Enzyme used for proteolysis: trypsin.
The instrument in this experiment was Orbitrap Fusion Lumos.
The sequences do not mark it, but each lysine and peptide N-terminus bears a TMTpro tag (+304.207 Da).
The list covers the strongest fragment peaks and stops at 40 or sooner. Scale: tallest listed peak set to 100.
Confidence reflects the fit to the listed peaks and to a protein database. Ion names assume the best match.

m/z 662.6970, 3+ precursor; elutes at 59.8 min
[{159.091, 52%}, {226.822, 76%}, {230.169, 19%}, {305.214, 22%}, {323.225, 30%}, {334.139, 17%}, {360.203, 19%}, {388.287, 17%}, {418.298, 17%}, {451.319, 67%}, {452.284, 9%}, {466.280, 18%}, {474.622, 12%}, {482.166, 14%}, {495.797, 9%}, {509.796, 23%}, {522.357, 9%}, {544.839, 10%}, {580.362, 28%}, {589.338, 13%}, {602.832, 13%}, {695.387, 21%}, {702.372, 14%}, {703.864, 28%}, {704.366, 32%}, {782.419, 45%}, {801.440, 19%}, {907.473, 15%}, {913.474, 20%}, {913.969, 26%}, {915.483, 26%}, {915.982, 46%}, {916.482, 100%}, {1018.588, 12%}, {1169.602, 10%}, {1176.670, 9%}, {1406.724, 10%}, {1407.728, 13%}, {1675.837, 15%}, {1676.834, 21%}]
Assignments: 451.319 is y1 +K, 580.362 is y2 +E, 695.387 is y3 +D, 782.419 is y4 +S, 360.203 is b3^2 +REE, 466.280 is b5^2 +VL, 1018.588 is b6 +S, 509.796 is b6^2, 602.832 is b7^2 +W, 1406.724 is b9 +SD, 703.864 is b9^2, 702.372 is b3-NH3, 801.440 is b4-NH3, 159.091 is imm(W), 305.214 is intact tag, 704.366 is b9^2 13C, 1407.728 is b9 13C
First choice: REEVLSWSDEK, very strong
Molecular formula: C75[13C]14H142N18[15N]4O28
Monoisotopic mass: 1985.0715 Da
Precursor mass error: -1.2 ppm
Explained intensity: 45%
Backbone bonds with an ion: 7 of 10
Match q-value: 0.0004